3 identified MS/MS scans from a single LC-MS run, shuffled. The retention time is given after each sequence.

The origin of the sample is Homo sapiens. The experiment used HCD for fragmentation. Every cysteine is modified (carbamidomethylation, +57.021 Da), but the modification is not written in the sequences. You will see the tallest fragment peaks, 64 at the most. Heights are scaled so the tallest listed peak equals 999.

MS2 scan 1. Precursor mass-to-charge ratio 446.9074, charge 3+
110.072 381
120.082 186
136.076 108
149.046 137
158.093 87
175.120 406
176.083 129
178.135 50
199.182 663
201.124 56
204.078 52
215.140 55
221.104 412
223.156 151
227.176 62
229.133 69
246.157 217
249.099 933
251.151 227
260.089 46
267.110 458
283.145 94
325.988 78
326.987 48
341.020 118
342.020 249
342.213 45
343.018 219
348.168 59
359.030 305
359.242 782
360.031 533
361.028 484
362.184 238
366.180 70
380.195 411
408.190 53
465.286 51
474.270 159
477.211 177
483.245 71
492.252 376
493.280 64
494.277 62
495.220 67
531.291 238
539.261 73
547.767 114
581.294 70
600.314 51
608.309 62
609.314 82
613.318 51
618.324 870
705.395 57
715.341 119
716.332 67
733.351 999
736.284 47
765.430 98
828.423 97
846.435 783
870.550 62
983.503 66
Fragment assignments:
175.120 y1 +R
246.157 y2 +A
359.242 y3 +L
474.270 y4 +D
531.291 y5 +G
618.324 y6 +S
733.351 y7 +D
846.435 y8 +L
983.503 y9 +H
492.252 y9²⁺
613.318 y11²⁺ +IE
227.176 b2 +LI
493.280 b4 +EH
158.093 y1-NH3
229.133 y2-NH3
342.213 y3-NH3
600.314 y6-H2O
715.341 y7-H2O
828.423 y8-H2O
483.245 y9-H2O²⁺
547.767 y10-H2O²⁺
199.182 a2
465.286 a4
223.156 internal HL-CO
249.099 internal EH-H2O
251.151 internal HL
260.089 internal DSG
267.110 internal EH
362.184 internal IEH-H2O
366.180 internal HLD
380.195 internal IEH
495.220 internal EHLD
110.072 H immonium
Interpretation: LIEHLDSGDLAR
Confidence: almost certain
Competing matches: none found
tR = 36.1 min

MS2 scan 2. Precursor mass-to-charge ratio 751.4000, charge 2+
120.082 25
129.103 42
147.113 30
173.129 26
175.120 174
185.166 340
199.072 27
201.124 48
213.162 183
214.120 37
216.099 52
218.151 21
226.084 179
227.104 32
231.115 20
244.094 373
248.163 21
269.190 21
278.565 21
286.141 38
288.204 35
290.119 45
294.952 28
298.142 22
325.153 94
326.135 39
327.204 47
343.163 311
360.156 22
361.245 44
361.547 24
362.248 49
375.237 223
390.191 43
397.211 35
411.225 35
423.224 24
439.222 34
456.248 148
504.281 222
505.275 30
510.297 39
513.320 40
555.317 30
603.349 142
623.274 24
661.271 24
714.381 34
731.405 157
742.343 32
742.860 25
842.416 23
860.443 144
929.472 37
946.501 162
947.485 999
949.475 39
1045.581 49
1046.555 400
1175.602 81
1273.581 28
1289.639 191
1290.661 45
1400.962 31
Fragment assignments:
175.120 y1 +R
288.204 y2 +L
375.237 y3 +S
504.281 y4 +E
603.349 y5 +V
731.405 y6 +Q
947.485 y8 +SQ[Deamidated]
1046.555 y9 +V
1175.602 y10 +E
1289.639 y11 +N
213.162 b2 +LV
327.204 b3 +N
456.248 b4 +E
555.317 b5 +V
714.381 y6-NH3
929.472 y8-H2O
439.222 b4-NH3
185.166 a2
173.129 internal SL-CO
201.124 internal SL
214.120 internal VN
216.099 internal NE-CO
226.084 internal NE-H2O
244.094 internal NE
325.153 internal VNE-H2O
343.163 internal VNE
Interpretation: LVNEVSQ[Deamidated]QVESLR
Confidence: almost certain
Competing matches: none found
tR = 56.5 min

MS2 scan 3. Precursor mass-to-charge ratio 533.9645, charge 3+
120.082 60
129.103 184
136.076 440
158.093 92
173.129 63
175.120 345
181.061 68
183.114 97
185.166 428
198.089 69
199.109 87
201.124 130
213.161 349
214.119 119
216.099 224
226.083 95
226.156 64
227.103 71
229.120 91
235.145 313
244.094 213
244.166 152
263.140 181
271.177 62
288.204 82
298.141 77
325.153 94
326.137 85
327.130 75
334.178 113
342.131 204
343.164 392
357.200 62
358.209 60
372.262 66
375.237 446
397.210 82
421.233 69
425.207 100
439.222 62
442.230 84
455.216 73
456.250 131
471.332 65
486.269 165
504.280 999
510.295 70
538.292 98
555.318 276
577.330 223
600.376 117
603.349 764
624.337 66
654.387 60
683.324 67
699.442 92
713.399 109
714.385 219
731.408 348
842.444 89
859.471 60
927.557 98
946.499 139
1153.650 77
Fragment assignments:
175.120 y1 +R
288.204 y2 +L
375.237 y3 +S
504.280 y4 +E
603.349 y5 +V
731.408 y6 +Q
859.471 y7 +Q
946.499 y8 +S
213.161 b2 +VL
555.318 b5 +VNE
654.387 b6 +V
158.093 y1-NH3
271.177 y2-NH3
358.209 y3-NH3
486.269 y4-H2O
713.399 y6-H2O
714.385 y6-NH3
357.200 y6-H2O²⁺
842.444 y7-NH3
421.233 y7-H2O²⁺
538.292 b5-NH3
185.166 a2
173.129 internal SL-CO
183.114 internal SL-H2O
198.089 internal SQ-H2O
201.124 internal SL
214.119 internal VN
216.099 internal SQ
226.083 internal NE-H2O
229.120 internal EV
244.094 internal NE
325.153 internal VNE-H2O
343.164 internal VNE
442.230 internal VNEV
456.250 internal LVNE
Interpretation: VLVNEVSQQVESLR
Confidence: almost certain
Competing matches: none found
tR = 47.5 min